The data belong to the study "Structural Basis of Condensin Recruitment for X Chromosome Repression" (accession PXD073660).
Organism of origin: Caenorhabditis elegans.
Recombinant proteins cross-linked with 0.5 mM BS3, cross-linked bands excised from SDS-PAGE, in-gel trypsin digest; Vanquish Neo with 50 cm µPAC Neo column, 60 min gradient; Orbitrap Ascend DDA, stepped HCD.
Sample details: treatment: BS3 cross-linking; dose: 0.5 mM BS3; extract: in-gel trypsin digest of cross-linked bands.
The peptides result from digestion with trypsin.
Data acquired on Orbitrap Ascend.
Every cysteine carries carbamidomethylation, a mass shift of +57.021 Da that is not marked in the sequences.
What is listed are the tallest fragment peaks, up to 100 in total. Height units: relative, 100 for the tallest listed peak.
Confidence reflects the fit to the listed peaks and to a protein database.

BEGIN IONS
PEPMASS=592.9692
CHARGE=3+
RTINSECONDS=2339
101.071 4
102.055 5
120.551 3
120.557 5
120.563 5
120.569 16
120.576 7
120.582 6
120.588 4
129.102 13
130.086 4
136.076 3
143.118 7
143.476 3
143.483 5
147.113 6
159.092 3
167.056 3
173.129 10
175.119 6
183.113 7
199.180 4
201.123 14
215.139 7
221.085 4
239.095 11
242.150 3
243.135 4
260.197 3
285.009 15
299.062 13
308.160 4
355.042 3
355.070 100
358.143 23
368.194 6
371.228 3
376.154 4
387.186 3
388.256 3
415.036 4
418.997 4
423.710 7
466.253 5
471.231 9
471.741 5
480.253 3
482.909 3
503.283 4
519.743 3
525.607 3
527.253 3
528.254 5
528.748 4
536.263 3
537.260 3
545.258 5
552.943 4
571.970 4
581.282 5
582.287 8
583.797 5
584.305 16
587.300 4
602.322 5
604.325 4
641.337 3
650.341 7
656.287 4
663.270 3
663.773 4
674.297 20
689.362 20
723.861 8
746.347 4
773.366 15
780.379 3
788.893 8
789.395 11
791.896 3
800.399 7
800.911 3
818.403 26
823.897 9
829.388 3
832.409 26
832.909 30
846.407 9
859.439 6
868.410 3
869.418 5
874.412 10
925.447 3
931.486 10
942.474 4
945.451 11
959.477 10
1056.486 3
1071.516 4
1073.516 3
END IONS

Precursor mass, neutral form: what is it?
Computed: 1775.886 Da. Method: (m/z − 1.00728) × 3.

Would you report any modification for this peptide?
Yes, the peptide bears oxidation on M6.

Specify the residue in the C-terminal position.
Lysine (K).

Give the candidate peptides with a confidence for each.
ISKQNM[Oxidation]QLEWDQLK
Match probability: 99%

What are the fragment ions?
832.909 = y13^2+i, 832.409 = y13^2, 818.403 = y6, 689.362 = y5, 201.123 = b2, 129.102 = y1-H2O, 789.395 = y12^2+i, 173.129 = a2, 931.486 = y7, 846.407 = b7, 823.897 = y13-NH3^2, 788.893 = y12^2, 423.710 = b7^2, 183.113 = b2-H2O, 800.399 = y6-H2O, 147.113 = y1, 471.741 = b8-NH3^2, 466.253 = y7^2, 102.055 = imm. E, 587.300 = prec-NH3^3, 503.283 = y4, 101.071 = imm. Q, 1071.516 = b9-NH3, 942.474 = b8-NH3, 130.086 = y1-NH3, 159.092 = imm. W, 388.256 = y3, 480.253 = b8^2, 829.388 = b7-NH3, 371.228 = y3-NH3, 780.379 = y12-NH3^2, 536.263 = b9-NH3^2, 260.197 = y2

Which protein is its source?
Chromosome condensation protein dpy-27 (dpy-27, P48996), residues 446 to 459.

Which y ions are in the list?
y1, y2, y3, y4, y5, y6, y7, y12 and y13.

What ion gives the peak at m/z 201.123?
That peak, m/z 201.123, is b2: the first 2 residues (IS), charge 1+.

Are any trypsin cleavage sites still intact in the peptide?
The peptide has 1, after K3.